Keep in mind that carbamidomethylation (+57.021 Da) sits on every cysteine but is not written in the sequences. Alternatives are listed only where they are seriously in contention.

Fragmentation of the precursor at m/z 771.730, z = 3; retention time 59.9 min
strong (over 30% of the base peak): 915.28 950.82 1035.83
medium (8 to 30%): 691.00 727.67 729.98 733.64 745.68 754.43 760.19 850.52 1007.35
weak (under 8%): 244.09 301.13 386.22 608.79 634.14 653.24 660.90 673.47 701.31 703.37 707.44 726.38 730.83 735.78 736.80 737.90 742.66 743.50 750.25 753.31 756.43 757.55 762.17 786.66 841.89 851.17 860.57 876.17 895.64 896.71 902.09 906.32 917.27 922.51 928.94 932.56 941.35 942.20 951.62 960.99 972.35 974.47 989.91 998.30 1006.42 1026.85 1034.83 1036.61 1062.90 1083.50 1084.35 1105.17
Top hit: DQGLAEQILEHAISTFQREK
Chance of being right: 99%
Chemical formula: C100H161N29O34
Monoisotopic mass: 2312.1761 Da
Share of listed intensity explained: 57%
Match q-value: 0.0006
From protein: UPF0302 protein YpiB (ypiB, P54390)
Species: Bacillus subtilis
Measured neutral mass: 2312.168 Da
Residues the ladder does not order: E10-T15, F16-K20
Annotation: b2+ = 244.09 | b3+ = 301.13 | y11++ = 673.47 | y18+++ = 691.00 | y5+ = 707.44 | y12++ = 729.98 | y19+++ = 733.64 | y13++ = 786.66 | y14++ = 850.52 | y15++ = 915.28 | y16++ = 950.82 | y17++ = 1007.35 | y18++ = 1035.83

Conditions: Species of origin: Bacillus subtilis subsp. subtilis str. 168. Sample conditions: strain: 168 trp+; material: cells (intracellular proteins); extract: Lys-C digest; method: LTQ Orbitrap Elite, CID. Fragmentation: CID. MS2 resolution: low (0.5 m/z tolerance).